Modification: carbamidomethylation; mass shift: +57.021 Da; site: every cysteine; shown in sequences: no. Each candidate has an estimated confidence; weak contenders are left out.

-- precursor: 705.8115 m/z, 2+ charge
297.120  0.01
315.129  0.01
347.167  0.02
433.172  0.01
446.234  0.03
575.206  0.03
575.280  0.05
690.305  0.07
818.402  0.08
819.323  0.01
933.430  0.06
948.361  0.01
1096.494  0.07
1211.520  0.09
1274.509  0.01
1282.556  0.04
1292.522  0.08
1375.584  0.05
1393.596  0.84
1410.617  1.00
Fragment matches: 297.120 is b(3)-H2O, 315.129 is b(3), 347.167 is y(3), 446.234 is y(4), 575.206 is b(5)-H2O, 575.280 is y(5), 690.305 is y(6), 818.402 is y(7), 819.323 is b(7)-NH3, 933.430 is y(8), 948.361 is b(8)-NH3, 1096.494 is y(9), 1211.520 is y(10), 1282.556 is y(11), 1410.617 is prec
Proposed peptide: QADYDKDEVGDR
Assignment confidence: confident
Formula: C57H87N17O25 | Monoisotopic mass: 1409.6059 Da | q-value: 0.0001

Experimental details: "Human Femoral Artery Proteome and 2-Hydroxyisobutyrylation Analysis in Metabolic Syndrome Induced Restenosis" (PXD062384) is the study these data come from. Sample organism: Homo sapiens. The peptides result from digestion with trypsin. The data come from timsTOF Pro. These are deconvoluted peaks, so an ion of higher charge, the precursor included, can appear at its 1+ m/z.